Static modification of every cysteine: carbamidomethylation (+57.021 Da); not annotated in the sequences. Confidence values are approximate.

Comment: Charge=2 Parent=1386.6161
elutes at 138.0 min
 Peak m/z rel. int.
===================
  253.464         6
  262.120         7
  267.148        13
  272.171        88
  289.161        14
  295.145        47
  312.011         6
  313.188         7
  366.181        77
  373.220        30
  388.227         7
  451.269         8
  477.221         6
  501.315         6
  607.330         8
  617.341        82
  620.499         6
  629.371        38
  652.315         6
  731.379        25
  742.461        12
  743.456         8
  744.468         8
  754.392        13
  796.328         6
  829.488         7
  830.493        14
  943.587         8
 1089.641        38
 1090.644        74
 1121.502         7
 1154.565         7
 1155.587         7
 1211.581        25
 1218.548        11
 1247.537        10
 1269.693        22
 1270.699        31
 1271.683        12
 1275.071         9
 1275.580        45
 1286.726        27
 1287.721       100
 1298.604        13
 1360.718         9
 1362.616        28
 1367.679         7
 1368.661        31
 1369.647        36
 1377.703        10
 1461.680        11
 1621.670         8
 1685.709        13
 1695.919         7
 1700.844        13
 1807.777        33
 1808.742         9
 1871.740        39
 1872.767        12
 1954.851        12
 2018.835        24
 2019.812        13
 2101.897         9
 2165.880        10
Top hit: FFAIQFFGECYSGPNM[Oxidation]ENPFTPR, 0.99
Mods: oxidation on M16 | Chemical formula: C128H174N30O36S2 | Monoisotopic mass: 2771.2148 Da | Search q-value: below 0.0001 | From protein: Lysozyme (NEMVEDRAFT_v1g242983, A7S5E7) | Species: Nematostella vectensis | Observed mass: 2771.218 Da
Ion assignments: {"a2": 267.148, "y2": 272.171, "b2": 295.145, "int AIQ": 313.188, "b3": 366.181, "y3": 373.220, "b5": 607.330, "y5": 617.341, "y6": 731.379, "b6": 754.392, "y9": 1121.502, "y10-CH4SO": 1154.565, "y11-CH4SO": 1211.581, "y10": 1218.548, "b10": 1247.537, "y11": 1275.580, "y12-CH4SO": 1298.604, "y12": 1362.616, "y13-CH4SO": 1461.680, "y14": 1685.709, "y16-CH4SO": 1807.777, "y16": 1871.740, "y17": 2018.835, "y18-CH4SO": 2101.897, "y18": 2165.880}

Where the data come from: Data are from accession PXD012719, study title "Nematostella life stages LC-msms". The biological material was derived from Nematostella vectensis. The proteins underwent trypsin digestion. Instrument: Q Exactive; fragmentation: HCD.